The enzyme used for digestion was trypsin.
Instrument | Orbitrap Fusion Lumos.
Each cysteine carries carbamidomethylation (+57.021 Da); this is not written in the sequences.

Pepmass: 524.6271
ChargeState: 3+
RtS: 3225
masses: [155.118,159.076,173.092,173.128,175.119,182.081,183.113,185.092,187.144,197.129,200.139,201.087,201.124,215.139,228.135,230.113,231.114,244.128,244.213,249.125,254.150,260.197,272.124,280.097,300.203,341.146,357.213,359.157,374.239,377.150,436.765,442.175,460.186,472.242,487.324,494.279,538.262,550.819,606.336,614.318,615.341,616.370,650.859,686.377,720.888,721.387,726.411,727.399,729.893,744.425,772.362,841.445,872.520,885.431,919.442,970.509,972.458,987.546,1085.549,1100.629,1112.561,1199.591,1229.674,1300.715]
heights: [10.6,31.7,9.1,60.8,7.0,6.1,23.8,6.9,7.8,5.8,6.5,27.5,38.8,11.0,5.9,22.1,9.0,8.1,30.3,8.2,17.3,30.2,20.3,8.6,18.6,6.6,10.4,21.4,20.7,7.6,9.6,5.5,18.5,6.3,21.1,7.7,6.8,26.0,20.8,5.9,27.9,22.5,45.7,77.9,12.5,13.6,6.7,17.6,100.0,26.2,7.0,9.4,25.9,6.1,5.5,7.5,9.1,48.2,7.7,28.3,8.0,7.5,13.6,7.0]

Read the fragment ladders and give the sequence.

Neutral mass 1570.859 Da (precursor m/z 524.6271, 3+).

y series from the C-terminal end, starting value H2O + H+ (19.018):
y2 260.197: +241.179 = a gap that may be K + L/I (this step gives no order)
y3 374.239: +114.042 = N
y4 487.324: +113.085 = L/I
y5 616.370: +129.046 = E
y6 744.425: +128.055 = Q
y7 872.520: +128.095 = K
y8 987.546: +115.026 = D
y9 1100.629: +113.083 = L/I
y10 1229.674: +129.045 = E
y11 1300.715: +71.041 = A
MH+ minus the last y ion: 271.15 = residues left unassigned

b ions, from the N-terminus, starting at a proton (1.007):
b2 201.124: +200.117 = a gap that may be L/I + S, or T + V (this step gives no order)
b 472.242: +271.118 = a gap that may be D + R (this step gives no order)
b 1085.549: +613.307 = residues left unassigned

Joining the ladders at b 201.124 and y 1300.715: 71.04 = A

Putting the steps together: <gap 200.117>AAELDKQELN<gap 241.179>. This is not a full sequence. Read L as L or I.

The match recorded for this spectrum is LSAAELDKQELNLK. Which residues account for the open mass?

Gap 200.117 -> LS (200.116)
Gap 241.179 -> LK (241.179)
Calculated mass 1570.857 Da; observed 1570.859 Da.

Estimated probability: 0.99
Peak identities:
- 159.076: SA internal
- 173.092: AE-CO internal
- 173.128: a2
- 183.113: b2-H2O
- 200.139: LN-CO internal
- 201.087: AE internal
- 201.124: b2
- 228.135: LN internal
- 230.113: SAA internal
- 244.128: DK internal
- 254.150: b3-H2O
- 260.197: y2
- 272.124: AAE internal
- 357.213: y3-NH3
- 359.157: SAAE internal
- 374.239: y3
- 436.765: y7^2
- 472.242: b5
- 487.324: y4
- 494.279: y8^2
- 550.819: y9^2
- 606.336: y10-H2O^2
- 615.341: y10^2
- 616.370: y5
- 650.859: y11^2
- 686.377: y12^2
- 720.888: y13-H2O^2
- 721.387: y13-NH3^2
- 726.411: y6-H2O
- 727.399: y6-NH3
- 729.893: y13^2
- 744.425: y6
- 872.520: y7
- 987.546: y8
- 1085.549: b10
- 1100.629: y9
- 1229.674: y10
- 1300.715: y11